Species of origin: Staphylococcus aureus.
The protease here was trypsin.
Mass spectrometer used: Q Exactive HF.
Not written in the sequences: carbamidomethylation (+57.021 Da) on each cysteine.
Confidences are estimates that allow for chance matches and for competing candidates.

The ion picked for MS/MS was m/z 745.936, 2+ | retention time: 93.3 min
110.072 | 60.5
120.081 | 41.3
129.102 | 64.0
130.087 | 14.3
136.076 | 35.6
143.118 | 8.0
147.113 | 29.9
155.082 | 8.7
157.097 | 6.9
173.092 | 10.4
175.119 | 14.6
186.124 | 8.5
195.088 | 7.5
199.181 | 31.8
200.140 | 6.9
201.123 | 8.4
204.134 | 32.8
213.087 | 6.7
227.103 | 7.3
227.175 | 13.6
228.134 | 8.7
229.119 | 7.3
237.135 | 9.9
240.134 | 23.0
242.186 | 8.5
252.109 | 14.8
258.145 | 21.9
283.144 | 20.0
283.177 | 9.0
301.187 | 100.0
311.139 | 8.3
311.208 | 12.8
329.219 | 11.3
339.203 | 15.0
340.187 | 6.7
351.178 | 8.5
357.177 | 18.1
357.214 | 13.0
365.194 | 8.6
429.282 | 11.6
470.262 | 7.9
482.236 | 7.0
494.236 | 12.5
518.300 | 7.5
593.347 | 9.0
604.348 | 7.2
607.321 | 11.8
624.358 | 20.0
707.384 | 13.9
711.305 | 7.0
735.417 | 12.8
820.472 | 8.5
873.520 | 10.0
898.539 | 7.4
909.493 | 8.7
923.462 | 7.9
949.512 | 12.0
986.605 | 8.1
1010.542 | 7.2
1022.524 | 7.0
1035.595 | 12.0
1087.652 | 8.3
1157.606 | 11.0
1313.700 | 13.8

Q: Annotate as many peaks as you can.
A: y1 +K = 147.113 | y2 +G = 204.134 | y3 +P = 301.187 | y4 +K = 429.282 | y8 = 898.539 | y9 +H = 1035.595 | y9(2+) = 518.300 | b2 +VG = 157.097 | b3 +T = 258.145 | b4 +V = 357.214 | b6 +VH = 593.347 | b7 +N = 707.384 | b8 +I = 820.472 | b9 +E = 949.512 | y1-NH3 = 130.087 | y2-H2O = 186.124 | y3-H2O = 283.177 | b3-H2O = 240.134 | b4-H2O = 339.203 | a2 = 129.102 | a4 = 329.219 | int PG = 155.082 | int NI-CO = 200.140 | int TV = 201.123 | int NI = 228.134 | int VH = 237.135 | int LK = 242.186 | int HN = 252.109 | int VHN = 351.178 | int NIE = 357.177 | int HNI = 365.194 | int NIEL = 470.262 | int HNIE = 494.236 | imm(H) = 110.072

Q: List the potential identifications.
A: VGTVVHNIELKPGK (prob. 0.99)